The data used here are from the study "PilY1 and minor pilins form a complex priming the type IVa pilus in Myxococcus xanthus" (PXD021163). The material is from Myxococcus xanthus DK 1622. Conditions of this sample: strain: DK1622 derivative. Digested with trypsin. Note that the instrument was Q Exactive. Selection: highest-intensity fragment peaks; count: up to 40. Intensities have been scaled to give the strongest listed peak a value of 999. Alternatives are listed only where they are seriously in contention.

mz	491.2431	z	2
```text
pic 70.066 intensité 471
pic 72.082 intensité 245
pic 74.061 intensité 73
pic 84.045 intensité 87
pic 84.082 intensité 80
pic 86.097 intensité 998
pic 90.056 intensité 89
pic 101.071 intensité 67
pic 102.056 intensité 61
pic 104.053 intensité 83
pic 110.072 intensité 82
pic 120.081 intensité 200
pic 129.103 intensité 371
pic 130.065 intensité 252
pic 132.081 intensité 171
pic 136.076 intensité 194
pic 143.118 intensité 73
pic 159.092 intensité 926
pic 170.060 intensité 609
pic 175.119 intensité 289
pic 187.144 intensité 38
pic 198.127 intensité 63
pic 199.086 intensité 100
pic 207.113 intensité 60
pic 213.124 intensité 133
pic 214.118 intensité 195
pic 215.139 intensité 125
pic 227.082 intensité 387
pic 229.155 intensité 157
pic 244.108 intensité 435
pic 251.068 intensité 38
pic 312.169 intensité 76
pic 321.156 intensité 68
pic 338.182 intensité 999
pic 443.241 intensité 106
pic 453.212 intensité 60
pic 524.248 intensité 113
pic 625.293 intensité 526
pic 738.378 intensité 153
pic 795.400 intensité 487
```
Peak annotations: [(74.061, "imm(T)"), (86.097, "imm(L/I)"), (136.076, "imm(Y)"), (159.092, "imm(W)"), (175.119, "y1"), (187.144, "internal-IT-CO"), (215.139, "internal-IT"), (244.108, "b2"), (321.156, "y2-NH3"), (338.182, "y2"), (453.212, "y3"), (524.248, "y4"), (625.293, "y5"), (738.378, "y6"), (795.400, "y7")]
Best candidate: WGITADYR
Conf.: secure, 99%
Modified residues: none; Elemental formula: C45H64N12O13; Calculated monoisotopic mass: 980.4716 Da; Precursor mass error: +0.1 ppm; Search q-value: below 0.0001; Taxon: Myxococcus xanthus; Stretches of unproven order: none